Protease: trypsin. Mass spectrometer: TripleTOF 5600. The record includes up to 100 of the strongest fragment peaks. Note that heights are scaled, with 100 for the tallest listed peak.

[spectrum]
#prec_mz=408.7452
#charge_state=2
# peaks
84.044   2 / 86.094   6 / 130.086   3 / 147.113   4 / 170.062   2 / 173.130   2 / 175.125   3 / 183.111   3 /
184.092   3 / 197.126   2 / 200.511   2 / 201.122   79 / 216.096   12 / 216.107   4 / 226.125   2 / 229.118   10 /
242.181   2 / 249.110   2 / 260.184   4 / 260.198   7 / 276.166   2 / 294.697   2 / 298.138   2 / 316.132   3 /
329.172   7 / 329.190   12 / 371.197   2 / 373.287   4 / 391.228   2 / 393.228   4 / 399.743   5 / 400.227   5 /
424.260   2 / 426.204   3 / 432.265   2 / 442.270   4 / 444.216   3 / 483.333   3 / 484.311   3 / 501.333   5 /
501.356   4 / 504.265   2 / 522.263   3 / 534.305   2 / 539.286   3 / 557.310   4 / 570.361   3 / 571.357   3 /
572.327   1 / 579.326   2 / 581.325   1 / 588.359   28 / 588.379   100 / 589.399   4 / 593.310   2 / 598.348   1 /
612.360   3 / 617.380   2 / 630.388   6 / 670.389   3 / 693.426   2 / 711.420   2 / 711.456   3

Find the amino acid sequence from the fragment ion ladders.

The precursor at m/z 408.7452, charge 2+, has a neutral mass of 815.476 Da.

Stepping through the y ions from the C-terminus, beginning from water plus a proton (19.018):
y1 147.113: +128.095 = K
y2 260.198: +113.085 = L/I
y3 373.287: +113.089 = L/I
y4 501.333: +128.046 = Q
y5 588.379: +87.046 = S
Spacing between the final y ion and MH+: 228.10 = a mass that would fit D + L/I, or E + V, or M + P, or N + N

b ions: N-terminus first, starting mass one proton (1.007):
b2 229.118: +228.111 = a mass that would fit D + L/I, or E + V, or M + P
b4 444.216: +215.098 = a mass that would fit N + T, or Q + S
b6 670.389: +226.173 = a gap consistent with L/I + L/I
Delta (MH+ - H2O - last b): 128.08 = K

From these steps alone: <gap 228.111>SQLLK. Leu and Ile weigh the same, so both are written L.

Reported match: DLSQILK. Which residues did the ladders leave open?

228.111 Da is DL, whose residues add up to 228.111.
Whole peptide: calculated 815.475 Da, measured 815.476.

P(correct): 0.99
Fragment matches: immonium Q-NH3 84.044; immonium L/I 86.094; y1-NH3 130.086; y1 147.113; a2 201.122; b2 229.118; y2 260.198; y5²⁺ 294.697; b3-H2O 298.138; y3 373.287; precursor-H2O²⁺ 399.743; precursor-NH3²⁺ 400.227; b4-H2O 426.204; LSQI internal 442.270; b4 444.216; y4-H2O 483.333; y4-NH3 484.311; y4 501.333; b5-H2O 539.286; y5-H2O 570.361; y5-NH3 571.357; y5 588.379; b6 670.389